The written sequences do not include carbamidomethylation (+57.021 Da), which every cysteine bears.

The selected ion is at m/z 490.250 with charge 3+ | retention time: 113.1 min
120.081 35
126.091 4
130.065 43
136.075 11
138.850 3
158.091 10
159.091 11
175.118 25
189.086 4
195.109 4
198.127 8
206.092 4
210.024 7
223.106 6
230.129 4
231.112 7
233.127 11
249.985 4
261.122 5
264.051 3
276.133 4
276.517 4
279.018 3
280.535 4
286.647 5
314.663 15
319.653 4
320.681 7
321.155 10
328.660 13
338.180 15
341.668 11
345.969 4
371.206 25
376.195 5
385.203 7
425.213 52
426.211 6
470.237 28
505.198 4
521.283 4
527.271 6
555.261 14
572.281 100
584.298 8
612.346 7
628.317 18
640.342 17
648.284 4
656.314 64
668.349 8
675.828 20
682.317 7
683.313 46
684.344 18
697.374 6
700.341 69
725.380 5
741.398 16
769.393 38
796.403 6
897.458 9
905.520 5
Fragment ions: y1 +R (175.118) | y2 +Y (338.180) | y3 +S (425.213) | y4 +F (572.281) | y4^2 (286.647) | y5 +Q (700.341) | y10^2 (684.344) | b4 (470.237) | b5 +W (656.314) | b5^2 (328.660) | b6 +L (769.393) | b6^2 (385.203) | b7 +Q (897.458) | y1-NH3 (158.091) | y2-NH3 (321.155) | y4-NH3 (555.261) | y5-NH3 (683.313) | y5-H2O^2 (341.668) | y6-NH3 (796.403) | y10-NH3^2 (675.828) | b5-H2O^2 (319.653) | b6-H2O^2 (376.195) | a5 (628.317) | a6 (741.398) | internal QF (276.133) | internal PRDWL (668.349) | imm F (120.081) | imm Y (136.075) | imm W (159.091)
Candidate: TPRDWLQFSYR [99%]
Intensity explained: 72% | Backbone bonds with an ion: 8 of 10 | Measured neutral mass: 1467.728 Da | Order not shown by the fragments: P2-D4

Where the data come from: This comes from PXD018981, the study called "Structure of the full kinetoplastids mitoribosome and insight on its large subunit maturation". Species in the dataset: Leishmania tarentolae and Trypanosoma cruzi cruzi. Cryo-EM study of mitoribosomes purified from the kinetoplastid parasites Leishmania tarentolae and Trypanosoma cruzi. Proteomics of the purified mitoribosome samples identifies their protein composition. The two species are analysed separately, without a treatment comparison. The proteins had been digested by trypsin. Recorded on Q Exactive.